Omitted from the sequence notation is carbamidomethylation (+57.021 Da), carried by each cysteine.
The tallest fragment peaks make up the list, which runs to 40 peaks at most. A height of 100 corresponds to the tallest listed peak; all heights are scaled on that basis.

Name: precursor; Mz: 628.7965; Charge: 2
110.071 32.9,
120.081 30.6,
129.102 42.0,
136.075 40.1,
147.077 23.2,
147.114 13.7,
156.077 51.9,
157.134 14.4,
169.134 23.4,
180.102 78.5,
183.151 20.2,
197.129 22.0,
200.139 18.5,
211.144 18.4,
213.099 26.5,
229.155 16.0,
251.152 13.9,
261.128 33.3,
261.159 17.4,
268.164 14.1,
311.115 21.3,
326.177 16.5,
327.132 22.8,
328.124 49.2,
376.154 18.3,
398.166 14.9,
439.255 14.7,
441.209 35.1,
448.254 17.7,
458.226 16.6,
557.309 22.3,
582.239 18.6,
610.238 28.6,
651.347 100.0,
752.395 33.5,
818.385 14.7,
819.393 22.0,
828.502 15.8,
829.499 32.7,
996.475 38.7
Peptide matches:
- LM(ox)DETPLIDGH, confident, 99%
PTMs: oxidation on M2; Theoretical neutral mass: 1255.5755 Da; Explained intensity: 39%; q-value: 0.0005; Source protein: Dipeptidase (dpep1, F1QFU9); Protein's organism: Danio rerio; Termini: one end was not made by the enzyme; Stretches of unproven order: L1-M2, P6-L7
Annotation: y1+ = 156.08; y2+ = 213.10; y3+ = 328.12; y4+ = 441.21; y6+ = 651.35; y6++ = 326.18; y7+ = 752.40; b2+ = 261.13; b3+ = 376.15; b2-CH4SO+ = 197.13; PLID internal = 439.26; Imm-H = 110.07

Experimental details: Organism: Danio rerio. Tissue lysis in NP-40 buffer, reduction/alkylation, protein aggregation capture on magnetic beads, trypsin/LysC digestion, C18 desalting; nanoLC 50 cm C18, 195 min gradient, Orbitrap Exploris 480 DDA Top15 HCD. The sample: material: gut; genotype: wild type. Protease for the digest: trypsin. The instrument was Orbitrap Exploris 480, and the fragmentation method was HCD.